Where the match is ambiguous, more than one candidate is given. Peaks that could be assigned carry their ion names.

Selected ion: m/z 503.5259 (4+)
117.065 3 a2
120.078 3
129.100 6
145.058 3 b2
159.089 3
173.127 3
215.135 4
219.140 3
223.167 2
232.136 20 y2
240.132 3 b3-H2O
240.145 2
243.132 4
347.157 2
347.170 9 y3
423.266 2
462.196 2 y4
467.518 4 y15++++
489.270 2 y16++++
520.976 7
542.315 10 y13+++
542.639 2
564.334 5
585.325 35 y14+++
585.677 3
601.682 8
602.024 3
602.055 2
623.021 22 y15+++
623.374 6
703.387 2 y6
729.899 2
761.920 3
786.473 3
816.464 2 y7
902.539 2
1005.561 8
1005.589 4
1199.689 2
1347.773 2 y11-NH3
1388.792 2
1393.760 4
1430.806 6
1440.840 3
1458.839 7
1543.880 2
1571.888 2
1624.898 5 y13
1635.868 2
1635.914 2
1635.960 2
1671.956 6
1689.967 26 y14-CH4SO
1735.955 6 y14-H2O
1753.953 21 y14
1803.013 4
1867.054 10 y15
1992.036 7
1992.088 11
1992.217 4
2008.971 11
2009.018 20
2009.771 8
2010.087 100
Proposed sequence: GSLELM(+15.99)VHRRLLKDDGR
Conf.: almost certain
PTMs: oxidation on M6 | Molecular formula: C84H147N29O26S | Precursor mass error: -2.4 ppm | Bond coverage: 9 of 16 | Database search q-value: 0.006 | Protein's organism: Homo sapiens | Neutral mass: 2010.074 Da | Order not fixed by the main ion series: L5-R10, L12-K13, G16-R17

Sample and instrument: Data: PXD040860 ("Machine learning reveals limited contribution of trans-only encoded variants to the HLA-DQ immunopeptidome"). Sample organism: Homo sapiens. Enzyme field: none; sample not digested. The experiment used TripleTOF 5600 as its mass spectrometer.